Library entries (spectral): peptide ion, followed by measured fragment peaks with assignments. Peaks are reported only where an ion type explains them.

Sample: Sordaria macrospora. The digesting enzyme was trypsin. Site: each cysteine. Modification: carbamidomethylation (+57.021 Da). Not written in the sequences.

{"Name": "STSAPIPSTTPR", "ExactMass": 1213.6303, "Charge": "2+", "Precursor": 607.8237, "peak_list": {"86.10": [12, "imm. L/I"],"159.08": [14, "internal SA"],"161.09": [46, "a2"],"169.10": [17, "internal AP"],"171.08": [49, "b2-H2O"],"183.15": [131, "internal PI-CO"],"189.09": [100, "b2"],"211.14": [87, "internal PI"],"238.12": [12, "internal SAP-H2O"],"256.13": [20, "internal SAP"],"258.11": [241, "b3-H2O"],"272.17": [16, "y2"],"276.12": [39, "b3"],"329.15": [166, "b4-H2O"],"329.68": [70, "y6^2"],"347.16": [18, "b4"],"426.20": [11, "b5-H2O"],"434.75": [11, "y8^2"],"444.21": [11, "b5"],"561.30": [20, "y5"],"640.34": [10, "y6-H2O"],"641.33": [11, "y6-NH3"],"658.35": [645, "y6"],"771.44": [51, "y7"],"868.49": [1000, "y8"],"939.53": [51, "y9"],"1026.56": [75, "y10"]}}
Posterior probability: 99%

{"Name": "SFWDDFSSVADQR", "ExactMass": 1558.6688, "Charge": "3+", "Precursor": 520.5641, "peak_list": {"158.09": [12, "y1-NH3"],"159.09": [336, "imm. W"],"159.11": [109, "internal SV-CO"],"171.11": [18, "internal VA"],"175.12": [81, "y1"],"187.11": [29, "internal SV"],"207.11": [751, "a2"],"231.06": [18, "internal DD"],"235.11": [160, "b2"],"263.10": [11, "internal DF"],"285.17": [38, "y2-H2O"],"286.15": [75, "y2-NH3"],"302.11": [57, "internal WD"],"303.18": [1000, "y2"],"332.13": [19, "internal DFS-H2O"],"334.16": [13, "internal FW"],"350.13": [11, "internal DFS"],"378.13": [18, "internal DDF"],"417.14": [185, "internal WDD"],"418.20": [176, "y3"],"421.19": [19, "b3"],"449.18": [11, "internal FWD"],"465.16": [21, "internal DDFS"],"472.21": [17, "y4-NH3"],"489.24": [674, "y4"],"536.21": [53, "b4"],"564.21": [23, "internal FWDD"],"588.31": [198, "y5"],"633.23": [57, "b5-H2O"],"651.24": [90, "b5"],"657.33": [21, "y6-H2O"],"675.34": [224, "y6"],"762.37": [167, "y7"],"780.29": [17, "b6-H2O"],"798.30": [33, "b6"],"909.44": [23, "y8"],"1024.46": [47, "y9"],"1139.49": [26, "y10"]}}
Posterior probability: 99%